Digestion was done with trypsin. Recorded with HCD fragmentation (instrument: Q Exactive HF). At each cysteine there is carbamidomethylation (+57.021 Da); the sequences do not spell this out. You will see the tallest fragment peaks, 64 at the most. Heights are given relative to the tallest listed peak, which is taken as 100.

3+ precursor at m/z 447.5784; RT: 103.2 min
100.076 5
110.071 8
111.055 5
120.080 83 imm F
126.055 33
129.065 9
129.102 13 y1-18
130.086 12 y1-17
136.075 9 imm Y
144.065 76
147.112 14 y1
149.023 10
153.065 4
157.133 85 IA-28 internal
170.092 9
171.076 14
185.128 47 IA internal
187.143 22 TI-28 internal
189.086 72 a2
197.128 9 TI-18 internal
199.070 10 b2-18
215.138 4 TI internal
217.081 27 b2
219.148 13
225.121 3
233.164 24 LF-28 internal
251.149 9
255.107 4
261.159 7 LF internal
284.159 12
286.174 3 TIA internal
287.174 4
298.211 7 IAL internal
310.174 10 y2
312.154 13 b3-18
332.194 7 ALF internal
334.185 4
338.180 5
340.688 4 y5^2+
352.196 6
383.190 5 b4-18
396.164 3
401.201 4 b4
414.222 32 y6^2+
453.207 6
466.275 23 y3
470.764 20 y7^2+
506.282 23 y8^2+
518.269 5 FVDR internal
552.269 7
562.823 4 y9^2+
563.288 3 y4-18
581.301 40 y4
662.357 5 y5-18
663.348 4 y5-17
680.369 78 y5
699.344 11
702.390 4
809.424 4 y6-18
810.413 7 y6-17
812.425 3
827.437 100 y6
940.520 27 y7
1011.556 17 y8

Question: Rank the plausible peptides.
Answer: DTIALFVDRYK 99%

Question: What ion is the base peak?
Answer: For m/z 827.437, the assignment is y6: the last 6 residues (FVDRYK), charge 1+.

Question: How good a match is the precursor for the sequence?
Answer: Calculated m/z: 447.5785; error: -0.2 ppm.

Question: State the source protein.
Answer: Adenine phosphoribosyltransferase 1, chloroplastic (APT1, P31166, Arabidopsis thaliana), residues 106 to 116; the same sequence is also encoded elsewhere (other genes: 2).